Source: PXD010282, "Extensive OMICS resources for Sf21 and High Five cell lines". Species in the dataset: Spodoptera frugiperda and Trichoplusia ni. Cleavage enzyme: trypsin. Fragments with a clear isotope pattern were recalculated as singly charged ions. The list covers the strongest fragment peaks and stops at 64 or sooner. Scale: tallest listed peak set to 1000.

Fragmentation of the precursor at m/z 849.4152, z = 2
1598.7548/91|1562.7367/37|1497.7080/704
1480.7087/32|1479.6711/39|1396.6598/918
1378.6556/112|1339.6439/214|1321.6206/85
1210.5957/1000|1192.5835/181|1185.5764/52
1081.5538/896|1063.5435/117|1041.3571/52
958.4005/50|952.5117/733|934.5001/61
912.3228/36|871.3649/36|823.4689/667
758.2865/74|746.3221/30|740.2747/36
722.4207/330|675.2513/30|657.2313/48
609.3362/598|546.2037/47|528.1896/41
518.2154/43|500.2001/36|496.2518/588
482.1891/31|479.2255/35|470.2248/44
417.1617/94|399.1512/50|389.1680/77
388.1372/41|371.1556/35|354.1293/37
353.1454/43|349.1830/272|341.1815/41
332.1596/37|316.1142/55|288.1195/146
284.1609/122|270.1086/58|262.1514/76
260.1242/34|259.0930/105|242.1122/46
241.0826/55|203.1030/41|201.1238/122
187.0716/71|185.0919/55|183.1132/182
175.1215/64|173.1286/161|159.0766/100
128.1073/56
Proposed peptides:
#1 VTTGEEEETIIFSSR, probability 0.99
Mods: none
Elemental formula: C72H116N18O29
Calculated monoisotopic mass: 1696.8156 Da
Precursor error: +0.2 ppm
Share of listed intensity explained: 91%
Backbone bonds with an ion: 14 of 14
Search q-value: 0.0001
From protein: E3 SUMO-protein ligase RanBP2-like (LOC113492734, A0A7E5VD10)
Residues: 1261-1275
Precursor neutral mass: 1696.816 Da
Order not fixed by the main ion series: none
Assigned peaks:
m/z 159.08: int TG
m/z 173.13: a2
m/z 175.12: y1
m/z 183.11: b2-H2O
m/z 185.09: int TT-H2O
m/z 187.07: int GE
m/z 201.12: b2
m/z 203.10: int TT
m/z 241.08: int EE-H2O
m/z 242.11: int TTG-H2O
m/z 259.09: int EE
m/z 260.12: int TTG
m/z 262.15: y2
m/z 270.11: int TGE-H2O
m/z 284.16: b3-H2O
m/z 288.12: int TGE
m/z 316.11: int GEE
m/z 332.16: y3-NH3
m/z 341.18: b4-H2O
m/z 349.18: y3
m/z 388.14: int EEE
m/z 389.17: int TTGE
m/z 417.16: int TGEE
m/z 470.22: b5-H2O
m/z 479.23: y4-NH3
m/z 496.25: y4
m/z 609.34: y5
m/z 722.42: y6
m/z 746.32: b7
m/z 823.47: y7
m/z 934.50: y8-H2O
m/z 952.51: y8
m/z 958.40: b9-H2O
m/z 1063.54: y9-H2O
m/z 1081.55: y9
m/z 1192.58: y10-H2O
m/z 1210.60: y10
m/z 1321.62: y11-H2O
m/z 1339.64: y11
m/z 1378.66: y12-H2O
m/z 1396.66: y12
m/z 1497.71: y13
m/z 1598.75: y14